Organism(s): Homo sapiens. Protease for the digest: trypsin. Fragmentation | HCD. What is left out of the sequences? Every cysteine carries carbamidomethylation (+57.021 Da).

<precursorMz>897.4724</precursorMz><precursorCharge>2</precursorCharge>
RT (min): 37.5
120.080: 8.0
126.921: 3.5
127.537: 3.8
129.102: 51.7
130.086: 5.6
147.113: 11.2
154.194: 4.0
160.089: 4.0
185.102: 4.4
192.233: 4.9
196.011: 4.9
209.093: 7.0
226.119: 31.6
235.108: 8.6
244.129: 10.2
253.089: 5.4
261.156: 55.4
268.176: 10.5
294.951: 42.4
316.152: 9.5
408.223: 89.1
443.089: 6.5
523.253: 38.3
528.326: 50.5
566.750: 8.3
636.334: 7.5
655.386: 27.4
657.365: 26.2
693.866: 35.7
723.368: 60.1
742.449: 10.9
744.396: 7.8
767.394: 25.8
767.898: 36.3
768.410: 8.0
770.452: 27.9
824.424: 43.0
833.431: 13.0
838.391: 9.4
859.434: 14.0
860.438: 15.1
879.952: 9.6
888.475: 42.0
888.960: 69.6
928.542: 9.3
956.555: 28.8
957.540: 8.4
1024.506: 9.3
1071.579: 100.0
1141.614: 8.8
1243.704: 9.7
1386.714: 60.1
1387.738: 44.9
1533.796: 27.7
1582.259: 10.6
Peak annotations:
147.113  y1
261.156  y2
408.223  y3
523.253  y4
636.334  y5
723.368  y6
838.391  y7
1024.506  y9
528.326  b4
657.365  b5
770.452  b6
956.555  b8
1071.579  b9
1386.714  b12
693.866  b12^2
1533.796  b13
767.394  b13^2
824.424  b14^2
129.102  y1-H2O
130.086  y1-NH3
244.129  y2-NH3
268.176  b2-NH3
888.475  parent-H2O^2
888.960  parent-NH3^2
316.152  int(DSL)
120.080  immonium F
767.898  b13^2 iso1
Call: RKKDEISVDSLDFNK
Reliability: 99%
Other contenders: none in contention
PTMs: none
Formula: C77H128N22O27
Monoisotopic mass: 1792.9319 Da
Explained intensity: 74%
Cleavages seen: 10 of 14
Source protein: Serine/threonine-protein phosphatase 2A 55 kDa regulatory subunit B alpha isoform (PPP2R2A, P63151)
Protein positions: 403-417
Organism: Homo sapiens
Precursor neutral mass: 1792.930 Da
Residues whose order the peaks leave open: R1-D4, S7-V8